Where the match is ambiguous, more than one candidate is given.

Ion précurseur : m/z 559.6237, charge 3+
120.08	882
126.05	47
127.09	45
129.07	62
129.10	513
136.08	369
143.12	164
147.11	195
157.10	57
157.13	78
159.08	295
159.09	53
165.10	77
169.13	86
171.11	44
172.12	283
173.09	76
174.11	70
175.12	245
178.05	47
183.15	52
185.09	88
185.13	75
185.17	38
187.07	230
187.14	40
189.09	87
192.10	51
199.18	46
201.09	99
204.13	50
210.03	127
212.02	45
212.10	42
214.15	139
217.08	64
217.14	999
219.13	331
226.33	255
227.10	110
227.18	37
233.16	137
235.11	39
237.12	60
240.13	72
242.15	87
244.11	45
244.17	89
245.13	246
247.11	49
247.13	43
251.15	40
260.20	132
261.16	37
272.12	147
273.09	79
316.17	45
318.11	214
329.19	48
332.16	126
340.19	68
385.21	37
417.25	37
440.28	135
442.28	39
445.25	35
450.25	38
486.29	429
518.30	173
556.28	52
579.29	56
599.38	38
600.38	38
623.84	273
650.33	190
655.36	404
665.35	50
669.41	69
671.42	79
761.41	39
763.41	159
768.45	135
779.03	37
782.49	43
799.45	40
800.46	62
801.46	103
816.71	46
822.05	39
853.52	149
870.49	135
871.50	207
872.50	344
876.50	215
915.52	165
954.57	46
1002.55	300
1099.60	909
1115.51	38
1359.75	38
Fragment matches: 175.12 = y1 +R, 518.30 = y4 +SQK, 655.36 = y5 +H, 768.45 = y6 +I, 915.52 = y7 +F, 1002.55 = y8 +S, 1099.60 = y9 +P, 623.84 = y10++ +F, 1359.75 = y11 +L, 187.07 = b2 +DA, 318.11 = b3 +M, 159.08 = a2, 316.17 = int AML, 332.16 = int FPS, 445.25 = int LFPS, 120.08 = imm. F
What it could be:
- DAMLFPSFIHSQKR | 0.99
Formula: C76H117N21O20S
Bond coverage: 10 of 13
From protein: Catalase (Cat, P04762)
Neutral mass: 1675.849 Da
Residues the ladder does not order: D1-A2, S11-K13

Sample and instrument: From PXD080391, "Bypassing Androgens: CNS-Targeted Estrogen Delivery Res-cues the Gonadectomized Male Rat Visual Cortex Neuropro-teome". The sample is from Rattus norvegicus. Experimental condition: strain: Brown Norway; material: visual cortex. Enzyme used for proteolysis: trypsin. Mass spectrometer used: Orbitrap Exploris 480.